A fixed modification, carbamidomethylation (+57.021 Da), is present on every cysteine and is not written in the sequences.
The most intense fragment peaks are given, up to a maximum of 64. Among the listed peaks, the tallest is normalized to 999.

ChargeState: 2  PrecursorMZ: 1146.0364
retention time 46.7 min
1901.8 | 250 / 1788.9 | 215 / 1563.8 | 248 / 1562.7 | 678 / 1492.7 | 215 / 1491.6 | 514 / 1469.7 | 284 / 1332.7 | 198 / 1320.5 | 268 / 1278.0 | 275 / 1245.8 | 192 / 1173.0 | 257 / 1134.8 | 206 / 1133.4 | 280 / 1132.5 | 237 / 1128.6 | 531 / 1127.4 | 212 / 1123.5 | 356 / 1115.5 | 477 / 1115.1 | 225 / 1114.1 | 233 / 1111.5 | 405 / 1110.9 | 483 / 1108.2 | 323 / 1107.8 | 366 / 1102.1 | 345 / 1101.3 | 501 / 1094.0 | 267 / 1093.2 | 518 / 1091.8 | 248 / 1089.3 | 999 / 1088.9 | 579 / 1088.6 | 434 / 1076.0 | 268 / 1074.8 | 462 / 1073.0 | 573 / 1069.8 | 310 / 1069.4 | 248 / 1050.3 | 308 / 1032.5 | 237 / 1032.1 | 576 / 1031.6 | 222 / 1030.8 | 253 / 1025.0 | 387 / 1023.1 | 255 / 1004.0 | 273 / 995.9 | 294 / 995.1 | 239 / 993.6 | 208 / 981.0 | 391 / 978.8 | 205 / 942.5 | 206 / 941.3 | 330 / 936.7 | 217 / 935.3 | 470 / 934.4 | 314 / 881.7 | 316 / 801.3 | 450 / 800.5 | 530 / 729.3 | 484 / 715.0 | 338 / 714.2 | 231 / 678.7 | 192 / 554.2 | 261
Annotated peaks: 729.3 y6 | 800.5 y7 +A | 1132.5 y10 +CGD | 1245.8 y11 +I | 1332.7 y12 +S | 1469.7 y13 +H | 981.0 y18++ | 1025.0 y19++ +S | 1491.6 b15 | 1562.7 b16 +A | 1788.9 b18 +PE | 1901.8 b19 +I | 1073.0 b21++ +EN | 941.3 b10-H2O | 942.5 b10-H2O iso1 | 1492.7 b15 iso1 | 1563.8 b16 iso1
Match: SGVSGVTSFHSICGDAPEIENK (99%)
Elemental formula: C96H151N27O36S; Monoisotopic mass: 2290.0536 Da; Precursor error: +2.0 ppm; Intensity explained: 27%; Bonds covered: 11 of 21; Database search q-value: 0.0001; Residues the ladder does not order: S1-V3, G5-F9, C13-D15, P17-E18, E20-N21

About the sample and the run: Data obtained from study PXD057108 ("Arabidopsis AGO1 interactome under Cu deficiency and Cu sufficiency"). The sample comes from Arabidopsis thaliana. Sample details: strain: Col-0; material: seedlings; time: 12 days growth; extract: Strep-Tactin affinity purification of TST-AGO1 complexes. Peptides were generated by digestion with trypsin. The instrument was Orbitrap Fusion, and the fragmentation method was CID. Fragment m/z values are accurate only to about 0.5.